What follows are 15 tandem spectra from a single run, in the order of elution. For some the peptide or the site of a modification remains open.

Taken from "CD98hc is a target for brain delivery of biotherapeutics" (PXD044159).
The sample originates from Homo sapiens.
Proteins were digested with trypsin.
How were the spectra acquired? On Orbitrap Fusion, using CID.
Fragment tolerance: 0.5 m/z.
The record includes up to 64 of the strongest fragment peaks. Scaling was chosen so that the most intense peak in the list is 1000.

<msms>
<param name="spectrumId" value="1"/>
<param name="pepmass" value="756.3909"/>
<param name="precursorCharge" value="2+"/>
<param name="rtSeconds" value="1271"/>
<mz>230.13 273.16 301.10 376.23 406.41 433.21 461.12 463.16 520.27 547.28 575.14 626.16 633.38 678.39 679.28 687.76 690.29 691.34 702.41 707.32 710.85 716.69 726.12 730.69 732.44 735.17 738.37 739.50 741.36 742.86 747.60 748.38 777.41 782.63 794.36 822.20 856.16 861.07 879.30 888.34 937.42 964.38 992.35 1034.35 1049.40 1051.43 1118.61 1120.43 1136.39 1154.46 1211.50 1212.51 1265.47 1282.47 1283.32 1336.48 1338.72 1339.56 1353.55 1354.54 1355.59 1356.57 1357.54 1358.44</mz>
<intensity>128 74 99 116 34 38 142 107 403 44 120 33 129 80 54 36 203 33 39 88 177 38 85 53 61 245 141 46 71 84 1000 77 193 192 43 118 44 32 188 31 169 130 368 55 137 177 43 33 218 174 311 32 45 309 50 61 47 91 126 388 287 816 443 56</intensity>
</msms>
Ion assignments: 273.16 = a1 | 301.10 = b1 | 376.23 = y1 | 433.21 = a2 | 461.12 = b2 | 463.16 = y2 | 520.27 = y3 | 547.28 = a3 | 575.14 = b3 | 633.38 = y4 | 690.29 = y5 | 691.34 = y5 isotope | 707.32 = a4 | 735.17 = b4 | 747.60 = prec-H2O++ | 777.41 = y6 | 794.36 = a5 | 822.20 = b5 | 879.30 = b6 | 937.42 = y7 | 964.38 = a7 | 992.35 = b7 | 1034.35 = y8-NH3 | 1049.40 = b8 | 1051.43 = y8 | 1136.39 = b9 | 1211.50 = y9 | 1212.51 = y9 isotope
Rank 1: [TMT6plex]-AC[Carbamidomethyl]NC[Carbamidomethyl]SGLGSK[TMT6plex] - 0.99
Modified residues: a TMT 6/10/11-plex tag on the N-terminus, carbamidomethylation on C2, carbamidomethylation on C4 and a TMT 6/10/11-plex tag on K10
Share of listed intensity explained: 52%
Protein's organism: Homo sapiens
Observed mass: 1510.767 Da
Residues the ladder does not order: none

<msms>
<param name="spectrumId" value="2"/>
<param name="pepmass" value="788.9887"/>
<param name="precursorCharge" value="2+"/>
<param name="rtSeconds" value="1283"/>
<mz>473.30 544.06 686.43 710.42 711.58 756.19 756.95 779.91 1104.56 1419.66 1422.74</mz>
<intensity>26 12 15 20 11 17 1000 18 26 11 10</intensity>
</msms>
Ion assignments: 473.30 = y2 | 686.43 = b2 | 1104.56 = b6
Rank 1: [TMT6plex]-VK[TMT6plex]EAM[Oxidation]APK[TMT6plex] - 0.90
Modified residues: a TMT 6/10/11-plex tag on the N-terminus, a TMT 6/10/11-plex tag on K2, oxidation on M5 and a TMT 6/10/11-plex tag on K8
Share of listed intensity explained: 6%
Protein's organism: Bos taurus
Observed mass: 1575.963 Da
Residues the ladder does not order: V1-K2, E3-A6, P7-K8

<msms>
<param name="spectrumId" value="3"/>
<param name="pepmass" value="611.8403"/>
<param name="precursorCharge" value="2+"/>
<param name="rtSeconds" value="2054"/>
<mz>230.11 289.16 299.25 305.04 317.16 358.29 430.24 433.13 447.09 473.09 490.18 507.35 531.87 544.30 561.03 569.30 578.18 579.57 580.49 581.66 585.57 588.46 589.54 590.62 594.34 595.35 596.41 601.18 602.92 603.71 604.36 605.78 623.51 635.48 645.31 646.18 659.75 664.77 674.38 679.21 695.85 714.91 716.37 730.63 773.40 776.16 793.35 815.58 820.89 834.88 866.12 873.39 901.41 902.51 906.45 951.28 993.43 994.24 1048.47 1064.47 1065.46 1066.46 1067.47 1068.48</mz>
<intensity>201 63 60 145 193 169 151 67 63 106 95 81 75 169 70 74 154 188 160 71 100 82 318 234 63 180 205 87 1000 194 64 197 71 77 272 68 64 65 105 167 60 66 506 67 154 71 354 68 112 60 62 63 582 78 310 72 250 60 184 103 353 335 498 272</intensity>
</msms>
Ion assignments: 289.16 = a1 | 305.04 = y2-NH3 | 317.16 = b1 | 430.24 = b2 | 433.13 = y3-NH3 | 490.18 = y4-NH3 | 507.35 = y4 | 544.30 = b3 | 578.18 = y5 | 602.92 = prec-H2O++ | 645.31 = b4 | 646.18 = b4 isotope | 679.21 = y6 | 716.37 = b5 | 773.40 = b6 | 793.35 = y7 | 873.39 = a7 | 901.41 = b7 | 902.51 = b7 isotope | 906.45 = y8 | 1048.47 = b8
Rank 1: [TMT6plex]-SLNTAGQFR - 0.99
Modified residues: a TMT 6/10/11-plex tag on the N-terminus
Share of listed intensity explained: 45%
Protein's organism: Homo sapiens
Observed mass: 1221.666 Da
Residues the ladder does not order: none

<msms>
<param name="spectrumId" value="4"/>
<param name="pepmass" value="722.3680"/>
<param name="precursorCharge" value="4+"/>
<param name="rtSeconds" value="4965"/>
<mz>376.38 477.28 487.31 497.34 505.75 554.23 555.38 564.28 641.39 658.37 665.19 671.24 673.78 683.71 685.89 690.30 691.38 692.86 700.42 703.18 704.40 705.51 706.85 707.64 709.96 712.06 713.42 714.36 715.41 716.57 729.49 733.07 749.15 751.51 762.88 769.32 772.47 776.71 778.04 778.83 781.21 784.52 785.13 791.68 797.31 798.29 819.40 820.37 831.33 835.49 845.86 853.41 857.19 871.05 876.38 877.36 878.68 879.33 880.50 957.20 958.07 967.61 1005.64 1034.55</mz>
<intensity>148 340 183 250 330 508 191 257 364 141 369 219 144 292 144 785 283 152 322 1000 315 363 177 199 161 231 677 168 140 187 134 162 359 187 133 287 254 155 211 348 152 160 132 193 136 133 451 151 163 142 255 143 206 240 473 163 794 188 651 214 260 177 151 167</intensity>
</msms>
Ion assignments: 477.28 = y11++ | 497.34 = y5 | 505.75 = y12++ | 554.23 = y6 | 555.38 = y6 isotope | 641.39 = y7 | 769.32 = y9 | 819.40 = b6 | 820.37 = b6 isotope | 876.38 = b7 | 877.36 = b7 isotope | 880.50 = y20++ | 967.61 = b19++ | 1034.55 = y24++
Rank 1: [TMT6plex]-GFSGLQGPPGPPGSPGEQGPSGASGPAGPR - 0.90
Modified residues: a TMT 6/10/11-plex tag on the N-terminus
Share of listed intensity explained: 26%
Protein's organism: Homo sapiens
Observed mass: 2885.443 Da
Residues the ladder does not order: G1-Q6, P8-G10, P11-Q18, P20-S21, G22-A23, P26-R30

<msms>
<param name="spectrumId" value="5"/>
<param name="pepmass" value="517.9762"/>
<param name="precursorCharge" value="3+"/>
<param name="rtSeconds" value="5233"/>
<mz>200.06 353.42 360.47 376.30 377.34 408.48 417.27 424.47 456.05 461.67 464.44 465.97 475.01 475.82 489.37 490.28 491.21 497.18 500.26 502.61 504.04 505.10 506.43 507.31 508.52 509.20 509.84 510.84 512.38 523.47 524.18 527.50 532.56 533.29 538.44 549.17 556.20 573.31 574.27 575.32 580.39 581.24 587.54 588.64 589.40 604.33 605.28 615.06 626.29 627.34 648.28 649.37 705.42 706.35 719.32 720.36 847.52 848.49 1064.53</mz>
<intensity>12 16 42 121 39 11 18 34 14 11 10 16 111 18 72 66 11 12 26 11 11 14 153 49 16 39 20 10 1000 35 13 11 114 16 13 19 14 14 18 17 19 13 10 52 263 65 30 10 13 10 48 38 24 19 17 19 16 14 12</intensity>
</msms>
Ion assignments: 360.47 = b5++ | 376.30 = y1 | 424.47 = b6++ | 475.01 = b7++ | 489.37 = y2 | 512.38 = prec-H2O+++ | 523.47 = b8-H2O++ | 532.56 = b8++ | 604.33 = y3 | 605.28 = y3 isotope | 648.28 = b4 | 705.42 = y4
Rank 1: [TMT6plex]-FTAVAQTDLK[TMT6plex] - 0.99
Modified residues: a TMT 6/10/11-plex tag on the N-terminus and a TMT 6/10/11-plex tag on K10
Share of listed intensity explained: 57%
Protein's organism: Homo sapiens
Observed mass: 1550.907 Da
Residues the ladder does not order: F1-V4

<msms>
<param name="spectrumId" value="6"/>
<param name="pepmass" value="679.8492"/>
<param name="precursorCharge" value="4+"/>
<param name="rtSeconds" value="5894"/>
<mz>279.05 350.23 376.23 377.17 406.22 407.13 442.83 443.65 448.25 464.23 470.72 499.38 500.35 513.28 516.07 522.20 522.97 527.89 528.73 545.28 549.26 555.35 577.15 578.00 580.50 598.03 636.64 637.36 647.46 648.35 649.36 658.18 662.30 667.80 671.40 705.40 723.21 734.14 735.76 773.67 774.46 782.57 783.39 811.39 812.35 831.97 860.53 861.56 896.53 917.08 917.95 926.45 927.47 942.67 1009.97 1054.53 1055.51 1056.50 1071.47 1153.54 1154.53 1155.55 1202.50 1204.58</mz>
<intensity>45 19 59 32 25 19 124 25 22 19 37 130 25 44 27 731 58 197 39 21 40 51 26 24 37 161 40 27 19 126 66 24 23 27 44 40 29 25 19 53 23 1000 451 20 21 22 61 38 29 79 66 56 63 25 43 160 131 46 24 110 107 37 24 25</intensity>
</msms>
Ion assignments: 376.23 = y1 | 442.83 = y5++ | 499.38 = b7++ | 513.28 = y2 | 522.20 = y11+++ | 527.89 = b8++ | 549.26 = b3 | 598.03 = y14+++ | 648.35 = b4 | 649.36 = b4 isotope | 782.57 = y11++ | 811.39 = b5 | 831.97 = y12++ | 860.53 = y13++ | 917.08 = b15++ | 926.45 = b6 | 1054.53 = b8 | 1055.51 = b8 isotope | 1153.54 = b9
Rank 1: [TMT6plex]-FTAVYDAGVPGHLC[Carbamidomethyl]DGQWHK[TMT6plex] - 0.99
Modified residues: a TMT 6/10/11-plex tag on the N-terminus, carbamidomethylation on C14 and a TMT 6/10/11-plex tag on K20
Share of listed intensity explained: 63%
Protein's organism: Homo sapiens
Observed mass: 2715.368 Da
Residues the ladder does not order: F1-A3, P10-D15, G16-W18

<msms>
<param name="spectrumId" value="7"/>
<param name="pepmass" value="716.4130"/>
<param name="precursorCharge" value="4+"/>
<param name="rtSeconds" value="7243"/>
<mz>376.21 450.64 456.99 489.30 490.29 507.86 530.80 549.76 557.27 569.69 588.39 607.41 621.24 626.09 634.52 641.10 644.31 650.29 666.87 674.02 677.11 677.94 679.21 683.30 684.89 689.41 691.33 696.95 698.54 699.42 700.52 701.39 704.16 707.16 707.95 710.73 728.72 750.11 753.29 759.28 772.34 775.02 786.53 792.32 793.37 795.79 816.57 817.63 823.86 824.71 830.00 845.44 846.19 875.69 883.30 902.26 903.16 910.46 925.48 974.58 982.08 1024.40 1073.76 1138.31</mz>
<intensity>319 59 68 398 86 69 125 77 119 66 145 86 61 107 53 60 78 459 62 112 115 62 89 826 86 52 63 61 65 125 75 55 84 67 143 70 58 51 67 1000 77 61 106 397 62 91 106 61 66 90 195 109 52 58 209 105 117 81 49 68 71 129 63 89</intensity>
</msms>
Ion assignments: 376.21 = y1 | 489.30 = y2 | 490.29 = y2 isotope | 507.86 = b6++ | 557.27 = b7++ | 588.39 = y3 | 607.41 = a3 or b13+++ | 650.29 = b14+++ | 683.30 = b15+++ | 699.42 = y4-H2O | 759.28 = b17+++ | 772.34 = b4 | 792.32 = b18+++ | 816.57 = y5 | 817.63 = y5 isotope | 875.69 = y13++ | 910.46 = b13++ | 974.58 = b14++ | 982.08 = y15++ | 1024.40 = b15++ | 1073.76 = b16++ | 1138.31 = b17++
Rank 1: [TMT6plex]-EIYHQNVQNLTHLQVVEVLK[TMT6plex] - 0.99
Modified residues: a TMT 6/10/11-plex tag on the N-terminus and a TMT 6/10/11-plex tag on K20
Share of listed intensity explained: 58%
Protein's organism: Homo sapiens
Observed mass: 2861.623 Da
Residues the ladder does not order: E1-H4, Q8-L13

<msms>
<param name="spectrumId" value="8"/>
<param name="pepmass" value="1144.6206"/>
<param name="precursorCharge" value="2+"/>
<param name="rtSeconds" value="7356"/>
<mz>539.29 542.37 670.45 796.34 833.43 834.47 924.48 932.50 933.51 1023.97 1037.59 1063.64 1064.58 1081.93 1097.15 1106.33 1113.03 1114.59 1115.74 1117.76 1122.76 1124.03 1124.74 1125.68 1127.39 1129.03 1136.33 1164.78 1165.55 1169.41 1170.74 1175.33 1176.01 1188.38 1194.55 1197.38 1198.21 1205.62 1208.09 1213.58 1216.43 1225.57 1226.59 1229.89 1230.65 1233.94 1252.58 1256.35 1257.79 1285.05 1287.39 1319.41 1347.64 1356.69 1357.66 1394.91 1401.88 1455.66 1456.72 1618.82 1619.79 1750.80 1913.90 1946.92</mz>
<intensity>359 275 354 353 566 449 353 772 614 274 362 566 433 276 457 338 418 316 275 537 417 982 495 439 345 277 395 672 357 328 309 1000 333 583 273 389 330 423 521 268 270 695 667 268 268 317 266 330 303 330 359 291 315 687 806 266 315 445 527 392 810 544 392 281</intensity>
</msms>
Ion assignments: 539.29 = y2 | 542.37 = b3 | 670.45 = b4 | 796.34 = y4 | 833.43 = b5 | 924.48 = y5 | 932.50 = b6 | 1037.59 = y6 | 1063.64 = b7 | 1064.58 = b7 isotope | 1124.74 = y7 | 1125.68 = y7 isotope | 1164.78 = b8 | 1225.57 = y8 | 1226.59 = y8 isotope | 1356.69 = y9 | 1455.66 = y10 | 1618.82 = y11
Rank 1: [TMT6plex]-LAQQYVMTSLQQEYK[TMT6plex] - 0.99
Modified residues: a TMT 6/10/11-plex tag on the N-terminus and a TMT 6/10/11-plex tag on K15
Share of listed intensity explained: 32%
Protein's organism: Homo sapiens
Observed mass: 2287.227 Da
Residues the ladder does not order: L1-Q3, Q12-E13, Y14-K15

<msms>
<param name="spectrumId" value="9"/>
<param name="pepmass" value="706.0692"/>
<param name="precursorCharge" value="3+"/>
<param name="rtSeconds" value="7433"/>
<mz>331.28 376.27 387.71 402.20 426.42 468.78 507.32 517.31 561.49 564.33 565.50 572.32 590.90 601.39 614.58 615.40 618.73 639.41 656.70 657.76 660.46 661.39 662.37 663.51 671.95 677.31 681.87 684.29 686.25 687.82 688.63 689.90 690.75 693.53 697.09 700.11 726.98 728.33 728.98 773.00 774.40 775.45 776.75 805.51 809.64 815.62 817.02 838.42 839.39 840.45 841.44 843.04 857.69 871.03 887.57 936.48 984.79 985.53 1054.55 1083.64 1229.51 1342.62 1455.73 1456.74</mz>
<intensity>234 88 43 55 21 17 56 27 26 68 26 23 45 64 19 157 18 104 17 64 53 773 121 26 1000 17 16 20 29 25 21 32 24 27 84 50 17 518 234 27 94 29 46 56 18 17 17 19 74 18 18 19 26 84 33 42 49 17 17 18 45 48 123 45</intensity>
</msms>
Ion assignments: no ion series assigned
Rank 1: none found
Observed mass: 2115.186 Da

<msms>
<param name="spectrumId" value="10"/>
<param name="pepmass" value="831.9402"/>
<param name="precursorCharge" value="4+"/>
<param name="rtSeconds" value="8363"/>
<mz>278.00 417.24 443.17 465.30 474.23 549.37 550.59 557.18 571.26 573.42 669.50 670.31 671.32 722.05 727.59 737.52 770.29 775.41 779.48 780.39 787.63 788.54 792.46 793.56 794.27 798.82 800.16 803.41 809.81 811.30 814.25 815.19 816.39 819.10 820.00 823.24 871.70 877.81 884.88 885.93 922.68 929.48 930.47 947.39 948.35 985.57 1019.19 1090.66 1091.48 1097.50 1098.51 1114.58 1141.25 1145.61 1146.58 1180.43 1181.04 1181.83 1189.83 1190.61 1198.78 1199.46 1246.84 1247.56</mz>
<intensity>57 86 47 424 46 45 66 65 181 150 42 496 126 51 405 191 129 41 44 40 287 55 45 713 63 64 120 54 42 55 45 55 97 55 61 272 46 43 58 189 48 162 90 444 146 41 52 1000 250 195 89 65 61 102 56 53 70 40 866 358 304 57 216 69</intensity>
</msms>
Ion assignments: 443.17 = b2 | 465.30 = y8++ | 549.37 = y10++ | 571.26 = b3 | 573.42 = b8++ | 670.31 = b4 | 671.32 = b4 isotope | 727.59 = y19+++ | 775.41 = y6 | 787.63 = y21-H2O+++ or y21-NH3+++ | 793.56 = y21+++ | 816.39 = b5-NH3 | 884.88 = y15++ | 885.93 = b14++ or y23+++ | 929.48 = y8 | 930.47 = y8 isotope | 947.39 = b6 | 948.35 = b6 isotope | 1090.66 = y19++ | 1097.50 = y10 | 1098.51 = y10 isotope | 1114.58 = b17++ | 1141.25 = y20++ | 1145.61 = b8 | 1146.58 = b8 isotope | 1189.83 = y21++ | 1198.78 = b19++ | 1246.84 = y22++
Rank 1: [TMT6plex]-NVQVYNPTPNSLDVRWDPAPGPVLQYR - 0.90
Modified residues: a TMT 6/10/11-plex tag on the N-terminus
Share of listed intensity explained: 71%
Protein's organism: Homo sapiens
Observed mass: 3323.732 Da
Residues the ladder does not order: N1-V2, P9-L12, D13-D17, P18-A19, P20-G21, P22-R27

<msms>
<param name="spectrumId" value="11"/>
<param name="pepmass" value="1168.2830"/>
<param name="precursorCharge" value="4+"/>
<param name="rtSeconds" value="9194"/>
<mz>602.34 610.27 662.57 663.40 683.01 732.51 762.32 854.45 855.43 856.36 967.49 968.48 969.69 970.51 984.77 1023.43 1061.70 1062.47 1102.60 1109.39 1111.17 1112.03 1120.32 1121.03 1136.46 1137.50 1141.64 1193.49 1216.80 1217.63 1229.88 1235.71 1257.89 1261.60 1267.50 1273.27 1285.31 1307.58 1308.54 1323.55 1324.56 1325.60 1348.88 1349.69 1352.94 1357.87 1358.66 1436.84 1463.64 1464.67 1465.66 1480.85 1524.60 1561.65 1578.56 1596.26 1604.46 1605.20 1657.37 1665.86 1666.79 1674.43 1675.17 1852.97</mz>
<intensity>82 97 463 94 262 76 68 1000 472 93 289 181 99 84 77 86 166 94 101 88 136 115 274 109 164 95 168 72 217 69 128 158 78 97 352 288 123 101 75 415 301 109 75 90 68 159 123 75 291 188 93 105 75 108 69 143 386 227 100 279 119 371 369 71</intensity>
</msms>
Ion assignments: 602.34 = b3 | 610.27 = y5 | 662.57 = y11++ | 683.01 = b10++ | 732.51 = b11++ | 762.32 = b4 | 854.45 = y7 | 855.43 = y7 isotope | 967.49 = y8 | 968.48 = y8 isotope | 1023.43 = b6 | 1136.46 = b7 | 1137.50 = b7 isotope | 1193.49 = b8 | 1216.80 = y22++ | 1285.31 = b21++ | 1307.58 = b9 | 1308.54 = b9 isotope | 1323.55 = y11 | 1324.56 = y11 isotope | 1463.64 = b11 | 1464.67 = b11 isotope | 1480.85 = y27++ or b25++ | 1524.60 = b26++ | 1604.46 = y29++ | 1674.43 = b29++
Rank 1: [TMT6plex]-QMLC[Carbamidomethyl]TC[Carbamidomethyl]LGNGVSC[Carbamidomethyl]QETAVTQTYGGNSNGEPC[Carbamidomethyl]VLPFTYNGR - 0.90
Modified residues: a TMT 6/10/11-plex tag on the N-terminus, carbamidomethylation on C4, carbamidomethylation on C6, carbamidomethylation on C13 and carbamidomethylation on C31
Share of listed intensity explained: 54%
Protein's organism: Homo sapiens
Observed mass: 4669.103 Da
Residues the ladder does not order: Q1-L3, T5-C6, S12-V18, T19-T21, Y22-S26, N27-E29, P30-V32, P34-F35, T36-R40

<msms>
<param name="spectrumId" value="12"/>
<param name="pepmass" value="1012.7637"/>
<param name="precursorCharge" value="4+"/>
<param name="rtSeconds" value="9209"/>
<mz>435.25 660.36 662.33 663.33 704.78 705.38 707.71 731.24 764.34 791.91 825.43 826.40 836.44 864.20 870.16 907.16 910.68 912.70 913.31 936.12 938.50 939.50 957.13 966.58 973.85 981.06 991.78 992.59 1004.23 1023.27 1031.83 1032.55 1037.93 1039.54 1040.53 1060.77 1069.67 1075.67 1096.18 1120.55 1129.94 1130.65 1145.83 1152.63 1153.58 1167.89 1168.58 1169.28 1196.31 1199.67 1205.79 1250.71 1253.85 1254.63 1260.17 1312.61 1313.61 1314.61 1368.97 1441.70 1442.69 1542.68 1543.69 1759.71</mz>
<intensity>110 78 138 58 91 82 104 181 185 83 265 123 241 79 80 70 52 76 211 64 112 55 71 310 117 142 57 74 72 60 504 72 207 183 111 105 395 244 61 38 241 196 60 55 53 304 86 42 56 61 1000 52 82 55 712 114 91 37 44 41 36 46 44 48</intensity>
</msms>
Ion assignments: 435.25 = y3 | 660.36 = b4 | 662.33 = y5 | 663.33 = y5 isotope | 704.78 = b8++ | 731.24 = b14+++ | 764.34 = b15+++ | 825.43 = y6 | 826.40 = y6 isotope | 836.44 = b17+++ | 910.68 = b11++ | 938.50 = y7 | 939.50 = y7 isotope | 966.58 = b20+++ | 1031.83 = b22-H2O+++ or b22-NH3+++ | 1039.54 = y8 | 1040.53 = y8 isotope | 1060.77 = b13++ | 1096.18 = b14++ | 1145.83 = b15++ | 1152.63 = y9 | 1167.89 = b25+++ | 1168.58 = y26+++ | 1196.31 = b16++ | 1253.85 = b17++ | 1312.61 = y10 | 1313.61 = y10 isotope | 1368.97 = b19++ | 1441.70 = y11 | 1442.69 = y11 isotope | 1542.68 = y12 | 1543.69 = y12 isotope
Rank 1: [TMT6plex]-SLDDVEYK[TMT6plex]PWQYHAVTDTEC[Carbamidomethyl]LTLYNIYPR - 0.99
Modified residues: a TMT 6/10/11-plex tag on the N-terminus, a TMT 6/10/11-plex tag on K8 and carbamidomethylation on C20
Share of listed intensity explained: 45%
Protein's organism: Homo sapiens
Observed mass: 4047.026 Da
Residues the ladder does not order: S1-D3, V5-K8, P9-Q11, Y12-H13, Y27-R29

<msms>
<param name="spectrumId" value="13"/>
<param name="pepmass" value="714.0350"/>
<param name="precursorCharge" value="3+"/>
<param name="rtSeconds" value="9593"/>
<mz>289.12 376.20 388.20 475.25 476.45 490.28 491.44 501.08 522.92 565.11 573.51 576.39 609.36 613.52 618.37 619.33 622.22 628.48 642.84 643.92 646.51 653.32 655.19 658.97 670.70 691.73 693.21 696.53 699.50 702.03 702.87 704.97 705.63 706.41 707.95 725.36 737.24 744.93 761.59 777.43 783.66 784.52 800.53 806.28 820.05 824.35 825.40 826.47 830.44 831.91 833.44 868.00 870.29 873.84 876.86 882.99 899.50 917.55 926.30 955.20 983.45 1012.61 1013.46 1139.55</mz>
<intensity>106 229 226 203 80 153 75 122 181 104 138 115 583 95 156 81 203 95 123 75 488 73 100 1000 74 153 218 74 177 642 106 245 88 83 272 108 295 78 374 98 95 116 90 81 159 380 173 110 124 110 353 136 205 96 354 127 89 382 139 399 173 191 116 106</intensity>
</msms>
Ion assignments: 289.12 = y3 | 388.20 = y4 | 475.25 = y5 | 609.36 = b8++ | 622.22 = y6 | 658.97 = b9++ | 702.03 = b10++ | 707.95 = prec-H2O+++ | 737.24 = y7 | 824.35 = y8 | 825.40 = y8 isotope | 833.44 = b12++ | 868.00 = b13-H2O++ | 876.86 = b13++ | 917.55 = b14-H2O++ | 926.30 = b14++ | 955.20 = b15++ | 983.45 = b6 or b16++
Rank 1: [TMT6plex]-VLQSYYYAVSDFSVGGR - 0.90
Modified residues: a TMT 6/10/11-plex tag on the N-terminus
Share of listed intensity explained: 49%
Protein's organism: Homo sapiens
Observed mass: 2139.083 Da
Residues the ladder does not order: V1-A8, G16-R17

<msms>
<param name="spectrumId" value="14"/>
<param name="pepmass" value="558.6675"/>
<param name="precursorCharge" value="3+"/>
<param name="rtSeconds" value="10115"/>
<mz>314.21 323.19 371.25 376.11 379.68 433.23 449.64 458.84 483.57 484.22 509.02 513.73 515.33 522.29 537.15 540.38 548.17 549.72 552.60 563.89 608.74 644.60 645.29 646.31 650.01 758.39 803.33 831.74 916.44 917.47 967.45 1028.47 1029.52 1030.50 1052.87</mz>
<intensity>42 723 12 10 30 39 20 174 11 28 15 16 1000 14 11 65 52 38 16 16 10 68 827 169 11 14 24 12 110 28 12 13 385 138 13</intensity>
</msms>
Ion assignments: 323.19 = y4++ | 379.68 = y5++ | 433.23 = y2 | 458.84 = b6++ | 515.33 = b7++ | 548.17 = y3 | 645.29 = y4 | 646.31 = y4 isotope | 758.39 = y5 | 803.33 = b5 | 916.44 = b6 | 917.47 = b6 isotope | 1029.52 = b7 | 1030.50 = b7 isotope
Rank 1: [TMT6plex]-FPLDTLIPDGK[TMT6plex] - 0.99
Modified residues: a TMT 6/10/11-plex tag on the N-terminus and a TMT 6/10/11-plex tag on K11
Share of listed intensity explained: 89%
Protein's organism: Homo sapiens
Observed mass: 1672.981 Da
Residues the ladder does not order: F1-T5, G10-K11

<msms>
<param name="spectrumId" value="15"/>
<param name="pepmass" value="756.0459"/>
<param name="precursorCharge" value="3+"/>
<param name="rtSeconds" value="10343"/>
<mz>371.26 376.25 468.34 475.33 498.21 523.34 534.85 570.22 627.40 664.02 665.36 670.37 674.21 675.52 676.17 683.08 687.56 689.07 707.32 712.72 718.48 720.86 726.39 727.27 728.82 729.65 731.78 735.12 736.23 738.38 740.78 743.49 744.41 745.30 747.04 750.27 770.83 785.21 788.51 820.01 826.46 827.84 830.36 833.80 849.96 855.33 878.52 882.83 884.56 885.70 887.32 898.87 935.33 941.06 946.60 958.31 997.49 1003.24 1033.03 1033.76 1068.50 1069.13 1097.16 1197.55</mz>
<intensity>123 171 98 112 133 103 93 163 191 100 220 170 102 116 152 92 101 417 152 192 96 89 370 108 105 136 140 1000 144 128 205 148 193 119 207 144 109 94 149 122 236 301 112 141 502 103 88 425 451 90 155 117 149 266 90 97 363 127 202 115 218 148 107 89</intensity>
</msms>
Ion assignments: 627.40 = y5 | 726.39 = y6 | 727.27 = y6 isotope | 735.12 = b11++ | 750.27 = prec-H2O+++ | 770.83 = b12++ | 788.51 = b5 | 884.56 = y8 | 885.70 = y8 isotope | 1003.24 = b16++ | 1197.55 = b8
Rank 1: [TMT6plex]-IQVSMM[Oxidation]FDGQSAVEVHSR - 0.60; else [TMT6plex]-IQVSM[Oxidation]MFDGQSAVEVHSR - 0.35
The peaks do not settle the modification site.
Protein's organism: Homo sapiens
Observed mass: 2265.116 Da